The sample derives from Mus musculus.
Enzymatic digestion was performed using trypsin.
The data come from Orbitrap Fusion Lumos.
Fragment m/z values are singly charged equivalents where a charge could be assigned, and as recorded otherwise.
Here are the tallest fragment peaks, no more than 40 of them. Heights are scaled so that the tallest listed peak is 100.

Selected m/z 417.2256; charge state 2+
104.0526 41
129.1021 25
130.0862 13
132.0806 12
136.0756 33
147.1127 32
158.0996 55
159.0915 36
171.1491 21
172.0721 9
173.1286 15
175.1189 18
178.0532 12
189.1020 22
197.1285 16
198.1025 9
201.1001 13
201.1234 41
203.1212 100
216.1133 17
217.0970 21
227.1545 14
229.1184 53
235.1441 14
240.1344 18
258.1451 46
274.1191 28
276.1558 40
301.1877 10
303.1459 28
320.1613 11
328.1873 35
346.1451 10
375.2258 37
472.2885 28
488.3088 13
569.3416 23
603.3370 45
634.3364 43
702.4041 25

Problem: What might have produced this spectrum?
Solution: MVDIVEK
Confidence in the match: 99%

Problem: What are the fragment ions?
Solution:
104.05 → M immonium
129.10 → y1-18
130.09 → y1-17
147.11 → y1
203.12 → a2
258.15 → y2-18
276.16 → y2
328.19 → int. VDI
346.15 → b3
375.23 → y3
488.31 → y4
603.34 → y5
702.40 → y6

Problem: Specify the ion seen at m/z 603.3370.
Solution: For m/z 603.3370, the assignment is y5: the last 5 residues (DIVEK), charge 1+.

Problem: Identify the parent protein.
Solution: DNA replication licensing factor MCM7 (Mcm7, Q61881), residues 621 to 627.

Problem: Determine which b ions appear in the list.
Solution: b3.